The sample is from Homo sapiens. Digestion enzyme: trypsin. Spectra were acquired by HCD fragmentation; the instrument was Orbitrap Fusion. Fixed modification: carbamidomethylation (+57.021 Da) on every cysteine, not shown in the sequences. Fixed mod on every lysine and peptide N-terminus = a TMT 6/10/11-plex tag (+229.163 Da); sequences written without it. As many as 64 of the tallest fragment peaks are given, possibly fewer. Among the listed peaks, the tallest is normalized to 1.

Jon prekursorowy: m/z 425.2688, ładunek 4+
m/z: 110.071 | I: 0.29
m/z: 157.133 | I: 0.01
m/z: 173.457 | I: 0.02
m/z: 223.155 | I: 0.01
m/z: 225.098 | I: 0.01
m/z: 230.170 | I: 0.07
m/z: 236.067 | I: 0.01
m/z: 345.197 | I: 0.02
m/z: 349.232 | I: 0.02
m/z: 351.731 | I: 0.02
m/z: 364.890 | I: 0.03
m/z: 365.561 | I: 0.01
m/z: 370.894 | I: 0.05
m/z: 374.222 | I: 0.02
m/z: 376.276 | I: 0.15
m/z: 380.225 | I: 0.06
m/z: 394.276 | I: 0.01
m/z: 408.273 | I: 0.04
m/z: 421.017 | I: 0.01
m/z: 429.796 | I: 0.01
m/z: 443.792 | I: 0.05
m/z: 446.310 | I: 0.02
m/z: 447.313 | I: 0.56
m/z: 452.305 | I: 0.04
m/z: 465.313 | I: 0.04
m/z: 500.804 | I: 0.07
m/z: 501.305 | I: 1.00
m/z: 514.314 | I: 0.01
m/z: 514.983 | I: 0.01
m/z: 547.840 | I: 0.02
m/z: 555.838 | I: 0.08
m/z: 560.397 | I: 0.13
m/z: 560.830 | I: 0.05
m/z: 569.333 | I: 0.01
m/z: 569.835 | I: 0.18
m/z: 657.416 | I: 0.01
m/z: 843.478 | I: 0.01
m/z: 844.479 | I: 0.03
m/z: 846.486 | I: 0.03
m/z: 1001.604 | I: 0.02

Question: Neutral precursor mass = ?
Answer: 1697.046 Da; that is (m/z − 1.00728) times 4.

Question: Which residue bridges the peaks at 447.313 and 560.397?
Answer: The gap is 113.084, which matches leucine or isoleucine (L/I), residue mass 113.084.

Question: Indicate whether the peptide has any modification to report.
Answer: None to report.

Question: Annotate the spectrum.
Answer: y(1)+ (376.28) | y(2)+ (447.31) | y(3)+ (560.40) | y(4)++ (349.23) | b(1)+ (345.20) | b(2)++ (351.73) | b(3)++ (408.27) | b(4)++ (443.79) | b(5)+ (1001.60) | b(5)++ (501.31) | b(6)++ (569.84) | b(6)+++ (380.23) | b(6)-H2O++ (560.83) | int(KLAD) (657.42) | Imm-H (110.07) | tag ion (230.17)

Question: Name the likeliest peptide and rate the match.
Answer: DKLADHLAK
How sure: 99%

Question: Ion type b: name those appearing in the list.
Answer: b1, b2, b3, b4, b5 and b6.

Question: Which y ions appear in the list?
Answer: y1, y2, y3 and y4.

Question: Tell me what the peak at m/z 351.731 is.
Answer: m/z 351.731: b(2)++, the first 2 residues (DK), charge 2+.